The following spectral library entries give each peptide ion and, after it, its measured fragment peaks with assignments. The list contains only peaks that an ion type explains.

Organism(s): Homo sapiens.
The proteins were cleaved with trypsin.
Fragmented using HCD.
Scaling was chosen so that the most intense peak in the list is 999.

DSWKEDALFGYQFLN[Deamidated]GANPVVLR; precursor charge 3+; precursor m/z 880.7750
120.081	311 F immonium
136.076	390 Y immonium
159.092	92 W immonium
169.134	22 PV-CO internal
175.119	83 y1
193.097	136 GY-CO internal
197.129	23 PV internal
205.097	20 FG internal
221.092	88 GY internal
233.165	64 LF-CO internal
244.093	19 N[Deamidated]GA internal
248.140	33 QF-CO internal
261.160	31 LF internal
276.134	37 QF internal
288.203	107 y2
292.129	108 YQ internal
292.200	20 y5^2
296.197	19 PVV internal
300.156	16 DAL internal
311.170	18 NPV internal
315.183	18 WK internal
316.115	17 EDA internal
349.151	93 GYQ internal
358.136	22 N[Deamidated]GAN internal
368.161	32 FGY internal
371.136	38 b3-H2O
387.272	79 y3
389.145	17 b3
389.219	24 QFL internal
444.210	28 KEDA internal
486.339	19 y4
496.219	81 FGYQ internal
517.244	14 b4
527.307	45 y10^2
546.755	14 b9^2
566.368	25 y5-NH3
575.263	36 b10^2
583.393	303 y5
628.267	17 b5-H2O
646.283	43 b5
697.437	150 y6
761.306	28 b6
768.474	140 y7
794.360	48 b13^2
794.862	56 b13^2 13C
825.495	328 y8
832.346	71 b7
917.440	19 a8
923.503	81 y9-NH3
927.420	33 b8-H2O
940.522	999 y9
945.432	150 b8
1053.609	392 y10
1074.495	23 b9-H2O
1092.502	81 b9
1131.511	23 b10-H2O
1149.521	143 b10
1200.678	192 y11
1311.721	29 y12-NH3
1312.579	30 b11
1313.575	33 b11 13C
1440.648	29 b12
1441.645	34 b12 13C
Estimated confidence: very strong

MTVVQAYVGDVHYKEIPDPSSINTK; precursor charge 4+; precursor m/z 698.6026
129.102	54 y1-H2O
136.076	156 Y immonium
147.113	72 y1
171.149	183 VV-CO internal
172.108	48 QA-CO internal
173.128	124 TV-CO internal
185.092	55 PS internal
199.144	82 VV internal
200.103	69 QA internal
201.123	98 TV internal
205.100	271 a2
207.112	48 AY-CO internal
213.087	110 PD internal
215.085	471 b2-H2O
228.134	232 VQ internal
233.095	278 b2
235.108	76 AY internal
299.171	117 VQA internal
300.191	38 TVV internal
314.153	452 b3-H2O
327.202	95 VVQ internal
332.164	171 b3
362.202	103 y3
363.165	64 QAY internal
373.705	169 y7^2
398.239	38 VVQA internal
403.238	57 a4
431.231	64 b4
462.234	58 VQAY internal
475.285	42 y4
479.745	197 y9^2
562.319	85 y5
649.351	66 y6
694.344	82 precursor-NH3^4
728.388	46 y7-H2O
729.380	44 y7-NH3
746.403	999 y7
814.923	61 y14^2
815.420	68 y14^2 13C
861.431	78 y8
864.455	79 y15^2
864.952	93 y15^2 13C
950.475	258 y17^2
958.483	562 y9
1000.012	155 y18^2
1071.570	48 y10
1081.544	167 y19^2
1117.060	294 y20^2
1172.578	91 y21-NH3^2
1181.086	57 y21^2
1200.604	49 y11
Estimated confidence: very strong

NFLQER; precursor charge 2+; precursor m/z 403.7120
120.081	309 F immonium
158.093	31 y1-NH3
175.120	179 y1
234.124	580 a2
242.150	24 LQ internal
245.093	33 b2-NH3
262.120	91 b2
287.135	38 y2-NH3
304.162	99 y2
346.691	19 y5^2
358.177	17 b3-NH3
375.204	41 b3
414.210	66 y3-H2O
415.194	125 y3-NH3
432.221	582 y3
527.294	10 y4-H2O
528.277	34 y4-NH3
545.306	999 y4
692.373	108 y5
Estimated confidence: very strong

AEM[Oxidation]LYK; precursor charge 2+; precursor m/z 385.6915
129.103	410 y1-H2O
130.087	333 y1-NH3
136.076	233 Y immonium
147.113	503 y1
173.093	999 a2
201.088	471 b2
233.131	60 M[Oxidation]L-CO internal
259.076	71 EM[Oxidation]-H2O internal
261.128	56 M[Oxidation]L internal
277.086	54 EM[Oxidation] internal
292.167	136 y2-H2O
310.177	683 y2
348.123	260 b3
353.693	190 precursor-CH4SO^2
423.264	263 y3
424.193	178 M[Oxidation]LY internal
506.299	676 y4-CH4SO
570.298	937 y4
635.343	351 y5-CH4SO
681.324	117 y5-H2O
699.341	652 y5
Estimated confidence: very strong

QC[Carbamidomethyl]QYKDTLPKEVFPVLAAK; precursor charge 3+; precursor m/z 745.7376
101.072	236 a1
102.056	79 E immonium
120.082	492 F immonium
129.103	508 y1-H2O
130.087	143 y1-NH3
133.044	78 C(cam) immonium
136.077	217 Y immonium
147.114	306 y1
169.135	82 PV-CO internal
185.129	93 LA internal
187.145	113 TL-CO internal
197.130	111 PV internal
215.140	77 TL internal
218.151	247 y2
226.156	396 PK internal
272.071	85 b2-NH3
289.098	127 b2
289.189	183 y3
310.213	72 PVL internal
355.199	72 PKE internal
400.131	167 b3-NH3
402.273	161 y4
563.199	82 b4-NH3
598.396	368 y6
599.867	435 y11^2
601.337	91 PKEVF internal
687.825	70 b11-NH3^2
706.936	102 y13^2
707.443	112 y13^2 13C
737.363	69 b12-NH3^2
739.734	387 precursor-H2O^3
740.066	999 precursor-NH3^3
806.316	170 b6-NH3
844.539	238 y8
973.582	317 y9
1009.528	67 b17^2
1019.470	173 b8-H2O
1020.456	227 b8-NH3
1037.482	169 b8
1101.675	114 y10
1198.727	191 y11
Estimated confidence: very strong

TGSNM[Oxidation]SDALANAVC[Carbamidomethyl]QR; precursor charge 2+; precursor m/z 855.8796
159.076	105 b2
175.119	225 y1
202.082	29 SN internal
228.098	45 b3-H2O
246.108	41 b3
262.085	70 NM[Oxidation] internal
286.151	49 y2-NH3
289.097	27 C[Carbamidomethyl]Q internal
300.156	52 DAL internal
303.178	69 y2
342.140	96 b4-H2O
343.126	59 b4-NH3
360.150	98 b4
443.188	64 b5-CH4SO
446.180	116 y3-NH3
463.207	379 y3
489.177	49 b5-H2O
507.186	59 b5
562.276	170 y4
633.313	269 y5
691.235	68 b7-H2O
709.243	38 b7
716.283	28 b8-CH4SO
730.330	41 y6-NH3
747.355	511 y6
762.267	94 b8-H2O
763.258	28 b8-NH3
801.366	49 y7-NH3
818.392	999 y7
829.362	47 b9-CH4SO
846.880	36 precursor-H2O^2
893.359	29 b9
931.476	527 y8
1002.513	516 y9
1117.538	491 y10
1186.568	99 y11-H2O
1204.572	704 y11
1287.608	170 y12-CH4SO
Estimated confidence: very strong